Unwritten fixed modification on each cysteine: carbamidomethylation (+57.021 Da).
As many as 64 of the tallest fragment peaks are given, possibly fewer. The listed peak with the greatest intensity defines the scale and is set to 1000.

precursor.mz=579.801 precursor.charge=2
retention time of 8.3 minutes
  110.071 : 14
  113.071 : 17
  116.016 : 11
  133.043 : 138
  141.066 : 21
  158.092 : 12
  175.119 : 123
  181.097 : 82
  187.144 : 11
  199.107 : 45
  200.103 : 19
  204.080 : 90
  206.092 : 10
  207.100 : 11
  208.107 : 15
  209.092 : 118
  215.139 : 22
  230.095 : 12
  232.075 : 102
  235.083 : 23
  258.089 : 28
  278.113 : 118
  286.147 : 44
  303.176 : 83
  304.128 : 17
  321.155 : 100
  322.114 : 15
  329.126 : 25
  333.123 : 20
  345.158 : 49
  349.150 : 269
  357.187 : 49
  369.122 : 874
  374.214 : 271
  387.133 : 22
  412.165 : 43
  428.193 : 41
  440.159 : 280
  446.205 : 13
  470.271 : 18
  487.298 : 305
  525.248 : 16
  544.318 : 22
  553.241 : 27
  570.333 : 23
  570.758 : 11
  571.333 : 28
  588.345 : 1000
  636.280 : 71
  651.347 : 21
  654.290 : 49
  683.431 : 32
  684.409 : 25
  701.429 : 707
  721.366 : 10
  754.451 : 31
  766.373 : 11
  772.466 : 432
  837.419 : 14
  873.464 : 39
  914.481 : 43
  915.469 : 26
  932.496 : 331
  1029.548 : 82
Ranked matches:
- EPCALTLAQR - 99%
PTMs: only the fixed ones
Elemental formula: C48H83N15O16S
Calculated monoisotopic mass: 1157.5863 Da
Share of listed intensity explained: 83%
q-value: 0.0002
Neutral mass: 1157.587 Da
Stretches of unproven order: none
Annotation:
588.345  y5
369.122  b3-H2O
701.429  y6
772.466  y7
932.496  y8
487.298  y4
440.159  b4-H2O
374.214  y3
133.043  imm. C(cam)
175.119  y1
209.092  b2-H2O
232.075  int. CA
204.080  int. CA-CO
303.176  y2
1029.548  y9
654.290  b6-H2O
345.158  int. CAL
357.187  y3-NH3
199.107  a2
286.147  y2-NH3
914.481  y8-H2O
754.451  y7-H2O
258.089  int. PC
553.241  b5-H2O
915.469  y8-NH3
329.126  int. PCA
684.409  y6-NH3
570.333  y5-H2O
215.139  int. LT
387.133  b3
200.103  int. AQ
470.271  y4-NH3
446.205  int. CALT
230.095  int. PC-CO
158.092  y1-NH3
187.144  int. LT-CO

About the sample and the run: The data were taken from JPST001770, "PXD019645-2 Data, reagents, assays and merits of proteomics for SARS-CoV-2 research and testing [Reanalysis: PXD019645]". Proteins were subjected to digestion with trypsin. The data come from Orbitrap Fusion Lumos.